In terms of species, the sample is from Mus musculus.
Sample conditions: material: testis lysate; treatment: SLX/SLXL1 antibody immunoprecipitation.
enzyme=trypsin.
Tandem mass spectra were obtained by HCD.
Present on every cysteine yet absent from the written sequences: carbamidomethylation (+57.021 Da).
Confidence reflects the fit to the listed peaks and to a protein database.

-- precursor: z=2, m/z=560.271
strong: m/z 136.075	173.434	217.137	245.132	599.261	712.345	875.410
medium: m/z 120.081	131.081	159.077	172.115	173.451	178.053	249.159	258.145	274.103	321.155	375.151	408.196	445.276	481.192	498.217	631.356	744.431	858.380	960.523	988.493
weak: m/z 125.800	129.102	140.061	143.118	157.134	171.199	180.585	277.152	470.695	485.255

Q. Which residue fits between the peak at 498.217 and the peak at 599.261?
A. Here the gap is 101.044, a match for threonine (T) with its residue mass of 101.048.

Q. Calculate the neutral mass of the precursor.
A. 1118.527 Da [(m/z − 1.00728) × 2].

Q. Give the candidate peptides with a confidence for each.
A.
#1 MLYITCYR | firm

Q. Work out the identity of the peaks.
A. 136.075 is imm(Y) | 217.137 is a2 | 245.132 is b2 | 321.155 is y2-NH3 | 408.196 is b3 | 481.192 is y3-NH3 | 498.217 is y3 | 599.261 is y4 | 712.345 is y5 | 858.380 is y6-NH3 | 875.410 is y6 | 988.493 is y7
Likely also present: SADTLWGIQK (2+, m/z 559.80): 159.077 is b2 | 274.103 is b3 | 375.151 is b4 | 445.276 is y4 | 631.356 is y5 | 960.523 is y8